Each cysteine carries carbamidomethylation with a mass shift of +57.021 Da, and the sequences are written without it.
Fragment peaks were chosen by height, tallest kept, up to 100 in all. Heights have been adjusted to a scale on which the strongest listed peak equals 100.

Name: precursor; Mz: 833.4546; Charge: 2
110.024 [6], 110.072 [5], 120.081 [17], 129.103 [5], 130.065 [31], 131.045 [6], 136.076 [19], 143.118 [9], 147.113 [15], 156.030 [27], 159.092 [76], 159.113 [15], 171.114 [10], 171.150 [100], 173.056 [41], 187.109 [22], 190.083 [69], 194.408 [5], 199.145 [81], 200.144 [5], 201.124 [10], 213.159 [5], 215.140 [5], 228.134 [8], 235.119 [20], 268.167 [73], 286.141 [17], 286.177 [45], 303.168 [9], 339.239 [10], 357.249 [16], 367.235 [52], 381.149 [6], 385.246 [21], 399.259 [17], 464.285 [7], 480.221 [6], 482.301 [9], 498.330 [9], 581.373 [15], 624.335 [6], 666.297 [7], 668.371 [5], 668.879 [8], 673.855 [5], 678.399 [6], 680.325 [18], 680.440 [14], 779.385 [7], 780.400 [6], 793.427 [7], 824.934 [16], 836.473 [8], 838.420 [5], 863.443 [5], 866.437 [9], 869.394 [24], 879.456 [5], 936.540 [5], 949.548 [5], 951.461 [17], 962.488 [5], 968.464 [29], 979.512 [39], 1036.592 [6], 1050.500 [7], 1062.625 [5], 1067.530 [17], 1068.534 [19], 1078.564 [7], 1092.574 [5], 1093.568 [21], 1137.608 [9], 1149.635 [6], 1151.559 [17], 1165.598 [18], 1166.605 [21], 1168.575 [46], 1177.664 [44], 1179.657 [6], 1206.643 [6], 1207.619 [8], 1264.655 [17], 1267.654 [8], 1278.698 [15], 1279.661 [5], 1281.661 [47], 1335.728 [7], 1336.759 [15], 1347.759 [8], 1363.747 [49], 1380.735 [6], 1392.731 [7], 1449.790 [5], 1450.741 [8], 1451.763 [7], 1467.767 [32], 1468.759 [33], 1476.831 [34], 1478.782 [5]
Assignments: {"y2": 190.083, "y3": 303.168, "y7": 869.394, "y8": 968.464, "y9": 1067.530, "y10": 1168.575, "y11": 1281.661, "y12": 1380.735, "y13": 1467.767, "b2": 199.145, "b3": 286.177, "b4": 385.246, "b5": 498.330, "b11": 1177.664, "b12": 1363.747, "b13": 1476.831, "y2-NH3": 173.056, "y3-NH3": 286.141, "y9-NH3": 1050.500, "y10-NH3": 1151.559, "y13-NH3": 1450.741, "b3-H2O": 268.167, "b4-H2O": 367.235, "b6-H2O": 581.373, "b7-H2O": 680.440, "b12-NH3^2+": 673.855, "a2": 171.150, "a4": 357.249, "int VS-CO": 159.113, "int VS": 187.109, "int TV": 201.124, "int VL": 213.159, "int LT": 215.140, "int LN": 228.134, "int VSVL": 399.259, "int VHQD": 480.221, "Imm-H": 110.072, "Imm-W": 159.092, "y9 isotope": 1068.534, "y13 isotope": 1468.759}
Best hit: VVSVLTVVHQDWLNG, high, 99%
PTMs: none; Calculated mass: 1664.8886 Da; Error: +3.6 ppm; Explained intensity: 65%; Bonds covered: 10 of 14; Protein match: Immunoglobulin heavy constant gamma 2 (IGHG2, P01859); Residues: 181-195; Observed mass: 1664.895 Da; Order not fixed by the main ion series: H9-D11, N14-G15

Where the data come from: Sampled organism(s): Homo sapiens. Saliva proteomes were collected with cotton swabs from healthy donors at waking and after breakfast and tooth brushing. Single-run and basic reversed-phase fractionated measurements quantify human and bacterial proteins. The design supports comparing the waking state with the post-prandial state. Conditions of this sample: material: saliva; clinical group: healthy. Spectra were acquired by HCD fragmentation.